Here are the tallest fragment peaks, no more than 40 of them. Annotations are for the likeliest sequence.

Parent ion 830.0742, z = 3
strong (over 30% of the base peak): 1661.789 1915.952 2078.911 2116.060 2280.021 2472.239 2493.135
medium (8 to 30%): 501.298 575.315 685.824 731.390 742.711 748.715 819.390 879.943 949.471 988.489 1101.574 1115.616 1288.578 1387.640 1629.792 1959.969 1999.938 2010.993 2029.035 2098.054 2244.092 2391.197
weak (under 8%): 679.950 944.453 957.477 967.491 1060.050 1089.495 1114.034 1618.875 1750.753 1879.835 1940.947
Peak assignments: 501.298 = y5, 731.390 = y7, 988.489 = y9, 1101.574 = y10, 1288.578 = b12, 1387.640 = b13
Possible peptides:
1. SSVSHSVLSEM[Oxidation]QVIEQETPVSAK, probability 90%
PTMs: oxidation on M11 | Formula: C104H174N28O40S | Calculated mass: 2487.2163 Da | Error: -6.2 ppm | Matched intensity: 13% | Cleavages seen: 5 of 22 | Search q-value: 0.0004 | Protein match: ADP-ribosylation factor GTPase-activating protein 2 (ARFGAP2, Q8N6H7) | Measured neutral mass: 2487.201 Da | Order taken from the database: S1-Q12, E15-Q16, E17-T18, P19-K23

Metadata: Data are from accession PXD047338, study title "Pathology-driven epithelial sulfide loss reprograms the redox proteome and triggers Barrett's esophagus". This sample is of Homo sapiens origin. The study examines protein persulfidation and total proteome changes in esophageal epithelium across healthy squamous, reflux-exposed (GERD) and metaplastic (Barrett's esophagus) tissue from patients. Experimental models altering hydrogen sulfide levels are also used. Recorded for this sample: material: esophageal biopsy. Digestion enzyme: trypsin. Acquisition was done on timsTOF Pro 2.